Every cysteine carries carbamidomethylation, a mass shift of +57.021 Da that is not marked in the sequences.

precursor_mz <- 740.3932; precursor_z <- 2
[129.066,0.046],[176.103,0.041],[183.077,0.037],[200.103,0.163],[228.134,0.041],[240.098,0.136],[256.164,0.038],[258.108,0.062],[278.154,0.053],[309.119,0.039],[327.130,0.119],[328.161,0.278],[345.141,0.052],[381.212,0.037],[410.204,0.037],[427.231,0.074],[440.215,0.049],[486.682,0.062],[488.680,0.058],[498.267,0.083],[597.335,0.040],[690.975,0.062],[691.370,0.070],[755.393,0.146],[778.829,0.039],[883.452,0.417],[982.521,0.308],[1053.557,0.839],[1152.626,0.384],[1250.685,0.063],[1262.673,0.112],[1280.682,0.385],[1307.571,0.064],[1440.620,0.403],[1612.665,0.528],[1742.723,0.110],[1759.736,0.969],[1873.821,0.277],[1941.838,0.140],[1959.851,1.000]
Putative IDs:
1. AQQVAVQEQEIAR[+10.0083] (0.99)
Modified residues: a heavy SILAC label on R13 | Formula: C55[13C]6H104N16[15N]4O22 | Intensity explained: 46% | Backbone bonds with an ion: 7 of 12 | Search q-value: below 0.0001 | From protein: Flotillin-1 (FLOT1, O75955)
Peak assignments:
[129.066,0.046] <unknown>,[176.103,0.041] <unknown>,[183.077,0.037] <b(2)-NH3>,[200.103,0.163] <b(2)>,[228.134,0.041] <QV internal>,[240.098,0.136] <QE-H2O internal>,[256.164,0.038] <y(2)>,[258.108,0.062] <QE internal>,[278.154,0.053] <unknown>,[309.119,0.039] <unknown>,[327.130,0.119] <unknown>,[328.161,0.278] <b(3)>,[345.141,0.052] <unknown>,[381.212,0.037] <unknown>,[410.204,0.037] <b(4)-NH3>,[427.231,0.074] <b(4)>,[440.215,0.049] <unknown>,[486.682,0.062] <unknown>,[488.680,0.058] <unknown>,[498.267,0.083] <b(5)>,[597.335,0.040] <b(6)>,[690.975,0.062] <unknown>,[691.370,0.070] <unknown>,[755.393,0.146] <y(6)>,[778.829,0.039] <unknown>,[883.452,0.417] <y(7)>,[982.521,0.308] <y(8)>,[1053.557,0.839] <y(9)>,[1152.626,0.384] <y(10)>,[1250.685,0.063] <unknown>,[1262.673,0.112] <y(11)-H2O>,[1280.682,0.385] <y(11)>,[1307.571,0.064] <unknown>,[1440.620,0.403] <unknown>,[1612.665,0.528] <unknown>,[1742.723,0.110] <unknown>,[1759.736,0.969] <unknown>,[1873.821,0.277] <unknown>,[1941.838,0.140] <unknown>,[1959.851,1.000] <unknown>

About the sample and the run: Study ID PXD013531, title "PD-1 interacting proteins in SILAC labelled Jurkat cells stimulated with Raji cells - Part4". The specimen is from Homo sapiens. The proteins underwent trypsin digestion. The measurements were made on Orbitrap Fusion Lumos. Peaks come from MaxQuant's processed lists, in which most multiply charged fragments are given as 1+.